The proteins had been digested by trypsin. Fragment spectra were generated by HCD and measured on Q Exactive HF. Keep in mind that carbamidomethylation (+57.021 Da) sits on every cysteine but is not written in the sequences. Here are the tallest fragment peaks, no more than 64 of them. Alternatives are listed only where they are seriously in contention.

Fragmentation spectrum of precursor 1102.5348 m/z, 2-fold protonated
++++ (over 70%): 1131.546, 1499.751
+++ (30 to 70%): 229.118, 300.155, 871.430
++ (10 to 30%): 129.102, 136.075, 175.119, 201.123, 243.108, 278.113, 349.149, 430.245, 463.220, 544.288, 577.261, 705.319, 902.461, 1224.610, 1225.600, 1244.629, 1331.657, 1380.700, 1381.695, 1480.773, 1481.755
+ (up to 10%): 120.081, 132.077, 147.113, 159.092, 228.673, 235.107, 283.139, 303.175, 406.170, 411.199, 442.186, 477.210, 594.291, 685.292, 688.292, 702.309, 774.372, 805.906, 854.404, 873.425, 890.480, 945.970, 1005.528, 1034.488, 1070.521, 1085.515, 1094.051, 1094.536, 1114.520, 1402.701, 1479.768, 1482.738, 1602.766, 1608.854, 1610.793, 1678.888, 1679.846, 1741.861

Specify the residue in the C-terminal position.
Lysine, K.

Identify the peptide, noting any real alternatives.
DIAYNQPASLPYPTENPWK
Confidence: almost certain

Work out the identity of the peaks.
129.102 → y1-H2O
136.075 → immonium Y
147.113 → y1
159.092 → immonium W
201.123 → a2
229.118 → b2
235.107 → int. AY
243.108 → int. NQ
278.113 → int. YN
300.155 → b3
349.149 → int. AYN
406.170 → int. YNQ
411.199 → int. NQPA
430.245 → y3
463.220 → b4
477.210 → int. AYNQ
544.288 → y4
577.261 → b5
688.292 → b6-NH3
702.309 → int. PYPTEN
705.319 → b6
774.372 → y6
854.404 → y7-NH3
871.430 → y7
1034.488 → y8
1114.520 → y9-NH3
1131.546 → y9
1244.629 → y10
1331.657 → y11
1402.701 → y12
1499.751 → y13
1610.793 → y14-NH3
1741.861 → y15

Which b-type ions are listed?
b2, b3, b4, b5 and b6.

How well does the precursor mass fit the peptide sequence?
Calculated m/z 1102.5366 implies an error of -1.6 ppm.

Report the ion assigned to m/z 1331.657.
Identity of m/z 1331.657: y11 - the last 11 residues (SLPYPTENPWK), charge 1+.

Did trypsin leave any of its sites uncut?
None were missed.